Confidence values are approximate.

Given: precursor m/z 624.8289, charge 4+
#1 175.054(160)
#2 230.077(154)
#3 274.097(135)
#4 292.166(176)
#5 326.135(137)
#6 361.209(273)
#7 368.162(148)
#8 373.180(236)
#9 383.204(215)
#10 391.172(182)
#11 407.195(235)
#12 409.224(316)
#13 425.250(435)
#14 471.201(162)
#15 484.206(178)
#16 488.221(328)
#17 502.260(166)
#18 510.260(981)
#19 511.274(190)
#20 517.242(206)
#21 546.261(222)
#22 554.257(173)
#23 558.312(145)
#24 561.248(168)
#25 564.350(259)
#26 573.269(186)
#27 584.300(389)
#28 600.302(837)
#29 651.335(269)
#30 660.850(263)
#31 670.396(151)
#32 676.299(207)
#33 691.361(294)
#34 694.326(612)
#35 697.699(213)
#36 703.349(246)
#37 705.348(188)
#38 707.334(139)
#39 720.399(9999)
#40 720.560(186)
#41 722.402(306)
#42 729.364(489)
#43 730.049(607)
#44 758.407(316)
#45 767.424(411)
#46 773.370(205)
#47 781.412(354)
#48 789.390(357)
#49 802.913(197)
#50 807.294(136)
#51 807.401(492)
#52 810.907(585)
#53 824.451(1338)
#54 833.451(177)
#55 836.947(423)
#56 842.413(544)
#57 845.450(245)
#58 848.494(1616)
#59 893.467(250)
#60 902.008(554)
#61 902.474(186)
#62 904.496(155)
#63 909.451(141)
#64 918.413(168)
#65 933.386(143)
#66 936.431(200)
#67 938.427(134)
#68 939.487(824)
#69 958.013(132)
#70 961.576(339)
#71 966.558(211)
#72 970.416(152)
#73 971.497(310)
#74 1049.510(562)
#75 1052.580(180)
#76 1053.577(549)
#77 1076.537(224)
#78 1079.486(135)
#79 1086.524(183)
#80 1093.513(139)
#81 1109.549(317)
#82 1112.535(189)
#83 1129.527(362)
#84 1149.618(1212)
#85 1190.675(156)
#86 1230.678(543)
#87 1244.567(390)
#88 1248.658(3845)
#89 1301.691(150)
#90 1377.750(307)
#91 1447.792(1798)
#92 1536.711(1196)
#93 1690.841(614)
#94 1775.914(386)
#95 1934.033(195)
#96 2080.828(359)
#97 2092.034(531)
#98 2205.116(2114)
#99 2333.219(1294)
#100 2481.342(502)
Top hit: YKDGTELELKENDIKPLTSFR (99%)
Elemental formula: C111H178N28O37; Calculated mass: 2495.2908 Da; Mass error: -1.7 ppm; Intensity explained: 52%; Order not fixed by the main ion series: G4-E6, K10-E11, N12-D13, P16-L17, S19-R21
Interpreted peaks:
internal ND: 230.077
b2: 292.166
b3: 407.195
y3: 409.224
y4: 510.260
y11-H2O^2: 651.335
b6-H2O: 676.299
y6: 720.399
b7-H2O: 789.390
b7: 807.401
y14-NH3^2: 836.947
y14^2: 845.450
y7: 848.494
y15^2: 902.008
b8-H2O: 918.413
b8: 936.431
y16-NH3^2: 958.013
y8: 961.576
b9: 1049.510
y10: 1190.675
precursor^2: 1248.658
y11-H2O: 1301.691
y12: 1447.792
y19: 2205.116
y20: 2333.219

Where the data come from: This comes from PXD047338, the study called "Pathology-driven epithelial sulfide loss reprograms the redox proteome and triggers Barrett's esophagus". Derived from Homo sapiens. Conditions of this sample: material: esophageal biopsy. Cleavage enzyme: trypsin. For these measurements the instrument was timsTOF Pro 2.